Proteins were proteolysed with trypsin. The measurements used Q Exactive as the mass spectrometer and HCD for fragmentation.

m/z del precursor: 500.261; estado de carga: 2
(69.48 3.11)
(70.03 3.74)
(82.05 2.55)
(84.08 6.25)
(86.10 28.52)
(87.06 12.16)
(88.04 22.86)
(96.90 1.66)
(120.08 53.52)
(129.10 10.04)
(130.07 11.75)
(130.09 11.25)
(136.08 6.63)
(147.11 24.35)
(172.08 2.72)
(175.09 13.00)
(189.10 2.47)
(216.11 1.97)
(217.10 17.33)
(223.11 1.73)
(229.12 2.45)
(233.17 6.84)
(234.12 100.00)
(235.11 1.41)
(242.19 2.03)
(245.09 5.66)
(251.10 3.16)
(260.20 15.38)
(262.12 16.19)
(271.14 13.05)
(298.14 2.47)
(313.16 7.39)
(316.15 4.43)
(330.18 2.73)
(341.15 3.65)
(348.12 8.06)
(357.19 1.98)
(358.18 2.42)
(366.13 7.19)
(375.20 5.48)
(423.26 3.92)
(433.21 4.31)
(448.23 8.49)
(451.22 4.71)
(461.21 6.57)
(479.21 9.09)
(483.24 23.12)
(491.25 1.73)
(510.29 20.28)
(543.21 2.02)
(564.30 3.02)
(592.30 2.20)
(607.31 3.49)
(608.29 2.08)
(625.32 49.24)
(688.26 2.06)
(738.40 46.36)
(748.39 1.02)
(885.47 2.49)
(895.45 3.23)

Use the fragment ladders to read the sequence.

With m/z 500.261 and charge 2+, the precursor has a neutral mass of 998.507 Da.

The y ladder begins at 19.018 (water plus a proton) and is read from the C-terminus:
y1 147.11: +128.09 = K
y2 260.20: +113.09 = L/I
y3 423.26: +163.06 = Y
y4 510.29: +87.03 = S
y5 625.32: +115.03 = D
y6 738.40: +113.08 = L/I
y7 885.47: +147.07 = F
Last y ion to MH+: 114.04 = N

b ladder, starting at 1.007 for a proton, read from the N-terminus:
b2 262.12: +261.11 = tentatively F + N, order unknown
b3 375.20: +113.08 = L/I

The assignment is NFLDSYIK, and calculation gives its mass as 998.507 Da. These steps cannot tell L from I.

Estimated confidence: 0.99
Annotated peaks: 147.11 y1, 260.20 y2, 423.26 y3, 510.29 y4, 625.32 y5, 738.40 y6, 885.47 y7, 262.12 b2, 375.20 b3, 129.10 y1-H2O, 130.09 y1-NH3, 242.19 y2-H2O, 607.31 y5-H2O, 608.29 y5-NH3, 245.09 b2-NH3, 357.19 b3-H2O, 358.18 b3-NH3, 87.06 a1, 234.12 a2, 491.25 precursor-H2O++, 223.11 internal-SY-CO, 229.12 internal-LD, 251.10 internal-SY, 348.12 internal-DSY-H2O, 366.13 internal-DSY, 479.21 internal-LDSY, 84.08 imm. K-NH3, 86.10 imm. L/I, 88.04 imm. D, 120.08 imm. F, 136.08 imm. Y